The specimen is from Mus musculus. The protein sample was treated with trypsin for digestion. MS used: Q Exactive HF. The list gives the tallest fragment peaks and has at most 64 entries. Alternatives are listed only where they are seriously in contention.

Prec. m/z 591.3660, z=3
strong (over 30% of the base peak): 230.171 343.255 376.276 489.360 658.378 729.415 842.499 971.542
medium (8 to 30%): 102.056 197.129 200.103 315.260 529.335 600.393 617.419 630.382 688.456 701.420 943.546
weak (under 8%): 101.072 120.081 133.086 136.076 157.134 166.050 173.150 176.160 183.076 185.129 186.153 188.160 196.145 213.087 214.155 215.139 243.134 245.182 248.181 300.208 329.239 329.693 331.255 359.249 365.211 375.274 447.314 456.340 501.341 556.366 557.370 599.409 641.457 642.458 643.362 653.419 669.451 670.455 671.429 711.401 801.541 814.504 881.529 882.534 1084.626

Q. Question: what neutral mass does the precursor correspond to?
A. 1771.076 Da = 3 × (m/z − 1.00728).

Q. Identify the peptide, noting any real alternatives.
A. (tmt)-LWEALEIAQLK(tmt)
Confidence in the match: confident

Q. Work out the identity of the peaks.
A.
  101.072 imm(Q)
  102.056 imm(E)
  157.134 AL-28 internal
  185.129 AL internal
  200.103 AQ internal
  215.139 LE-28 internal
  230.171 cleaved tag
  243.134 LE internal
  245.182 y_2(2+)
  315.260 a_1
  343.255 b_1
  359.249 y_1-17
  376.276 y_1
  489.360 y_2
  501.341 a_2
  529.335 b_2
  599.409 y_3-18
  600.393 y_3-17
  617.419 y_3
  630.382 a_3
  658.378 b_3
  671.429 y_4-17
  688.456 y_4
  701.420 a_4
  711.401 b_4-18
  729.415 b_4
  801.541 y_5
  814.504 a_5
  842.499 b_5
  943.546 a_6
  971.542 b_6
  1084.626 b_7

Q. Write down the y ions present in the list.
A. y1, y2, y3, y4 and y5.

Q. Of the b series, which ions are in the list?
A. b1, b2, b3, b4, b5, b6 and b7.

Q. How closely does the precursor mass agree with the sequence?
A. Referenced to the computed m/z of 591.3623, the error is +6.3 ppm.